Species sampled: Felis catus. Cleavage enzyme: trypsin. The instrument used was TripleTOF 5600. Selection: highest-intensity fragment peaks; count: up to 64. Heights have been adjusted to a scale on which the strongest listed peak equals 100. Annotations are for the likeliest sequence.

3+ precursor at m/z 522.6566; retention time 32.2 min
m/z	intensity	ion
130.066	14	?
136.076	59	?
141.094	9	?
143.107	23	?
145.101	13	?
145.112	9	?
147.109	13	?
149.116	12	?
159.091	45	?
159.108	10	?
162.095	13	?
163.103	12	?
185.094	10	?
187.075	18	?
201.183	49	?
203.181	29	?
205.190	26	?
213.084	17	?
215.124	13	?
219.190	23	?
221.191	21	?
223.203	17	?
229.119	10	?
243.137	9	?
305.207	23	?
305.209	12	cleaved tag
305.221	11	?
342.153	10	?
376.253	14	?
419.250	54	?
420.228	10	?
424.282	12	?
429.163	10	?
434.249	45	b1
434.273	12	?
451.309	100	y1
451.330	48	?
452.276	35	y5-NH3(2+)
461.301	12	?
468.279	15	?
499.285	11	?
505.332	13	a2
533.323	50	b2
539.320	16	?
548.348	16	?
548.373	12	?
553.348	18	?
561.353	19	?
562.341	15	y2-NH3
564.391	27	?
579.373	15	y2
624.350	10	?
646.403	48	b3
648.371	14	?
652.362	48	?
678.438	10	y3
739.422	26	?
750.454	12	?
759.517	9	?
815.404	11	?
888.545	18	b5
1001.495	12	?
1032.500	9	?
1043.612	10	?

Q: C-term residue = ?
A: K = lysine.

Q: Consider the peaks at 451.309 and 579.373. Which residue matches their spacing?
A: With a residue mass of 128.059, glutamine (Q) matches the gap of 128.064.

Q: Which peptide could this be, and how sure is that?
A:
- [iTRAQ8plex]-EVLLEVQK[iTRAQ8plex]	0.98

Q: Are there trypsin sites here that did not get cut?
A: No missed cleavages.

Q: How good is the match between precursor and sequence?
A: Error in ppm: -10.8 (calculated m/z 522.6623).